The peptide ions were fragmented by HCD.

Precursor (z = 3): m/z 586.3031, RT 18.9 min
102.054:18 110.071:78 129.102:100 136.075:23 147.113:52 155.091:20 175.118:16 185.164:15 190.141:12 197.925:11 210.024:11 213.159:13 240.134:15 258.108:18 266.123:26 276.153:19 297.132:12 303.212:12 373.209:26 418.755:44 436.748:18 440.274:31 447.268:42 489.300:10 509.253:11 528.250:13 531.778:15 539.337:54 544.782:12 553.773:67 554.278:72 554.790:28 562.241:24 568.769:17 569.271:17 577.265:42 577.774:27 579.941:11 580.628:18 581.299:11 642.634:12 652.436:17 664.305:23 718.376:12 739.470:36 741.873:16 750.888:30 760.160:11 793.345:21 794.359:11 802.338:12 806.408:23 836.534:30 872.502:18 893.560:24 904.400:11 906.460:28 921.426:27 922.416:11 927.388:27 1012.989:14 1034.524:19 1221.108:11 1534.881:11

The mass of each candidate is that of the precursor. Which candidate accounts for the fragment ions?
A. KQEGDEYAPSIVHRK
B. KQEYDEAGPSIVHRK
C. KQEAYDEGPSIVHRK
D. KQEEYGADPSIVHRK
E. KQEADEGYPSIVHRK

Option B, KQEYDEAGPSIVHRK.

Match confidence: secure
Interpreted peaks:
102.054  imm. E
110.071  imm. H
129.102  y1-H2O
136.075  imm. Y
147.113  y1
240.134  b2-NH3
258.108  internal EAG
303.212  y2
418.755  y7++
440.274  y3
447.268  y8++
539.337  y4
580.628  prec-NH3+++
652.436  y5
664.305  b5
739.470  y6
741.873  y13-H2O++
750.888  y13++
793.345  b6